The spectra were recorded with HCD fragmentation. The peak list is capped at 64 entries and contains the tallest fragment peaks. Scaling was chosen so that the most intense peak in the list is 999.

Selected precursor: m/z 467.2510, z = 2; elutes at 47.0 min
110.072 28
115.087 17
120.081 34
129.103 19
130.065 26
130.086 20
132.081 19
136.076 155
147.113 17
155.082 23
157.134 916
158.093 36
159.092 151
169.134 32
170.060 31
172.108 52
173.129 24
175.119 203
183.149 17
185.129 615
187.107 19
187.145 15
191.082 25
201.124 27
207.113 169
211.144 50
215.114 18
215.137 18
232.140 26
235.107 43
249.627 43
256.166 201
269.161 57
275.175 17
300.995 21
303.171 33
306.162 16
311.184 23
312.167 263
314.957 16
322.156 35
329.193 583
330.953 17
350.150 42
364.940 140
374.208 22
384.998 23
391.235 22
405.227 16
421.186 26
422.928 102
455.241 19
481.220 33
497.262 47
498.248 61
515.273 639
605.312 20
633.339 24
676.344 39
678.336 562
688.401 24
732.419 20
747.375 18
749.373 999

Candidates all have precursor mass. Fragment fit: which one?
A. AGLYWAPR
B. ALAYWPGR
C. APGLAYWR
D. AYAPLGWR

Option B, ALAYWPGR. The matched b and y ions number 1 for A, 9 for B, 1 for C and 2 for D.

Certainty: 99%
Matched peaks: 136.076 [immonium Y], 155.082 [int. PG], 157.134 [a2], 158.093 [y1-NH3], 159.092 [immonium W], 175.119 [y1], 185.129 [b2], 207.113 [int. AY-CO], 215.114 [y2-NH3], 232.140 [y2], 235.107 [int. AY], 249.627 [y4-NH3^2], 256.166 [b3], 311.184 [y3-H2O], 312.167 [y3-NH3], 322.156 [int. YW-CO], 329.193 [y3], 350.150 [int. YW], 421.186 [int. AYW], 497.262 [y4-H2O], 498.248 [y4-NH3], 515.273 [y4], 605.312 [b5], 678.336 [y5], 749.373 [y6]